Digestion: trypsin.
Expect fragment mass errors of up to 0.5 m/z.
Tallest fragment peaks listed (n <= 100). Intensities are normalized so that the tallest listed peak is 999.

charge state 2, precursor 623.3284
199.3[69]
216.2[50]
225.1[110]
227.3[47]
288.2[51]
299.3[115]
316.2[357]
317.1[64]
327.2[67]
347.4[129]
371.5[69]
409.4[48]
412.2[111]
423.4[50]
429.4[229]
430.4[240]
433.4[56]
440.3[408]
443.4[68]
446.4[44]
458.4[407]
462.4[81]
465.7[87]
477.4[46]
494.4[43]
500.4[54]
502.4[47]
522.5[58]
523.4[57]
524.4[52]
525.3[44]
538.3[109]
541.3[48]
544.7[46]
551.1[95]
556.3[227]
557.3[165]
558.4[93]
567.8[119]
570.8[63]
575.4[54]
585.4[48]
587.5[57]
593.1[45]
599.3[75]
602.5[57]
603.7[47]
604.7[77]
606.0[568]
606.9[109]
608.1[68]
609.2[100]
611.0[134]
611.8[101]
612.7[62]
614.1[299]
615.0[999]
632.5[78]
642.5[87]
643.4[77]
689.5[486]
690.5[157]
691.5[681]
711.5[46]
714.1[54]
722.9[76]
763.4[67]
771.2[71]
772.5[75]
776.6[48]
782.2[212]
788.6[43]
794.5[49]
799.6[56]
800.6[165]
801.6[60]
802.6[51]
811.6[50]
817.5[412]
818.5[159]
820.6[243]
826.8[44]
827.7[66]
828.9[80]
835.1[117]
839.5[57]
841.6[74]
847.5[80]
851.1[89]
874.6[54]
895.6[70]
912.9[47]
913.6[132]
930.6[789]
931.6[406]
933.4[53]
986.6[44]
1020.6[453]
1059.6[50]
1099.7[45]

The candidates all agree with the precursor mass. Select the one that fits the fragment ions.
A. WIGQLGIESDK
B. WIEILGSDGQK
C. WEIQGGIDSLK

Option C. Totals of matched b and y ions: 2 for A, 6 for B and 17 for C.

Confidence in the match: secure
Fragment annotation:
y3 +SLK: 347.4
y4 +D: 462.4
y5 +I: 575.4
y6 +G: 632.5
y7 +G: 689.5
y8 +Q: 817.5
y9 +I: 930.6
y10 +E: 1059.6
b2 +WE: 316.2
b3 +I: 429.4
b9: 986.6
b10 +L: 1099.7
y8-H2O: 799.6
y8-NH3: 800.6
y9-NH3: 913.6
y7 isotope: 690.5
y8-NH3 isotope: 801.6
y8 isotope: 818.5
y9 isotope: 931.6